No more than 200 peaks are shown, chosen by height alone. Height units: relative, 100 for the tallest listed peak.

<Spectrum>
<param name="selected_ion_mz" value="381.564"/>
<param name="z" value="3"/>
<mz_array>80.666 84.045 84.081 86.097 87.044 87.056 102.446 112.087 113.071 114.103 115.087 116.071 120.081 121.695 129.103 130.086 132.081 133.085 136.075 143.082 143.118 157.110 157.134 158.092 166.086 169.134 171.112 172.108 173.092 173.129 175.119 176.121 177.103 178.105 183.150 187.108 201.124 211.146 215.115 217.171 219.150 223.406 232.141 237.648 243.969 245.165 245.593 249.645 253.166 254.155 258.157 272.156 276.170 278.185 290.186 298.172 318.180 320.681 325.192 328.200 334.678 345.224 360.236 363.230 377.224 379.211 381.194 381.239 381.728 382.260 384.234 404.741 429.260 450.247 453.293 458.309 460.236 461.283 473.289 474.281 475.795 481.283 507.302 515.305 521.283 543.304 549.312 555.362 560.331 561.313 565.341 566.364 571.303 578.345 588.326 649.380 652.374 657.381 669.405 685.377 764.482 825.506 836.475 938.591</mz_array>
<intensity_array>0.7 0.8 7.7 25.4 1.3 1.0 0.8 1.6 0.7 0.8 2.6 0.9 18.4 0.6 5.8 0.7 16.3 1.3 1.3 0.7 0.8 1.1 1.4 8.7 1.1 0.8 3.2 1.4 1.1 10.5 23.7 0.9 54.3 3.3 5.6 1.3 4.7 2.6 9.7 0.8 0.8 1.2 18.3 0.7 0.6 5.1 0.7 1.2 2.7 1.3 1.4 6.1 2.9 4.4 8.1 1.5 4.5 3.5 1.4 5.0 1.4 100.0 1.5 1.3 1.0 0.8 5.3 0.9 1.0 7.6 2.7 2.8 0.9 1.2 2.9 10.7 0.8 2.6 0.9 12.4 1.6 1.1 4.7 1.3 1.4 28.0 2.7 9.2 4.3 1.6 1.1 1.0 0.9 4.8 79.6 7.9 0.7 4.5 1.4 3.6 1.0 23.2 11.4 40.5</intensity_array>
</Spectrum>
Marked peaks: {"345.224": "y3", "588.326": "b4", "177.103": "a1", "938.591": "y8", "86.097": "imm L/I", "175.119": "y1", "825.506": "y7", "120.081": "imm F", "232.141": "y2", "474.281": "b3", "458.309": "y4", "215.115": "y2-NH3", "555.362": "y5", "158.092": "y1-NH3", "290.186": "a2", "183.150": "PL-CO internal", "328.200": "y3-NH3", "318.180": "b2", "657.381": "a5", "278.185": "y5++", "560.331": "a4", "685.377": "b5", "178.105": "a1 iso1", "171.112": "LG internal", "404.741": "y7-NH3++", "384.234": "IRN internal", "211.146": "PL internal", "461.283": "y8-NH3++", "112.087": "imm R-NH3", "669.405": "y6", "334.678": "b5-NH3++", "157.110": "y1-H2O", "87.056": "imm N", "571.303": "b4-NH3", "176.121": "y1 iso1", "143.118": "LG-CO internal", "652.374": "y6-NH3", "237.648": "b3++"}
Plausible peptides: {"[Carbamidomethyl]-FIRNPLLGR": "85%"}
Elemental formula: C52H87N17O12; Bond coverage: 8 of 8; Organism: Verticillium dahliae

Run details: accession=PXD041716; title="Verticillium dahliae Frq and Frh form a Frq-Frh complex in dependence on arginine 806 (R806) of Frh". The sample under study is from Verticillium dahliae JR2. The digesting enzyme was trypsin. Instrument: Q Exactive HF. Multiply charged fragments may be listed at their singly charged m/z, since the data were charge-deconvoluted.